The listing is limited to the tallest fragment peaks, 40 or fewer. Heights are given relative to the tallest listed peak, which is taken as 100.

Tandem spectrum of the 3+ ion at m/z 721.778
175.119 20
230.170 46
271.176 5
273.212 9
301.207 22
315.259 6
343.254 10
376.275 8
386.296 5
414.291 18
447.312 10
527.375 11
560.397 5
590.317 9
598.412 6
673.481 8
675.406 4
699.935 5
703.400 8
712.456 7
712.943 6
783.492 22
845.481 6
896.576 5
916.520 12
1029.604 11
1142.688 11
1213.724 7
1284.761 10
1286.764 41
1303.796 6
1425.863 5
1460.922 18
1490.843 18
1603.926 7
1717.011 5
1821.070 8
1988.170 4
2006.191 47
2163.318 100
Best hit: (+229.16)-LSC(+57.02)LPAFK(+229.16)DLIAK(+229.16) [secure, 99%]
PTMs: a TMT 6/10/11-plex tag on the N-terminus, carbamidomethylation on C3, a TMT 6/10/11-plex tag on K8 and a TMT 6/10/11-plex tag on K13
Explained intensity: 47%
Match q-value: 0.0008
Species: Homo sapiens
Interpreted peaks: 230.170 whole tag, 315.259 a1, 343.254 b1, 376.275 y1, 447.312 y2, 560.397 y3, 590.317 b3, 673.481 y4, 675.406 a4, 703.400 b4, 1460.922 y9, 1490.843 b9, 1603.926 b10, 1717.011 b11, 1821.070 y12, 2163.318 prec

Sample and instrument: Organism(s): Homo sapiens. Sample details: material: esophageal biopsy; multiplexed: Barrett's esophagus, paired adjacent normal and non-Barrett's control biopsies. Enzymatic digestion was performed using trypsin. Spectrometer: Q Exactive HF-X. These are deconvoluted peaks, so an ion of higher charge, the precursor included, can appear at its 1+ m/z.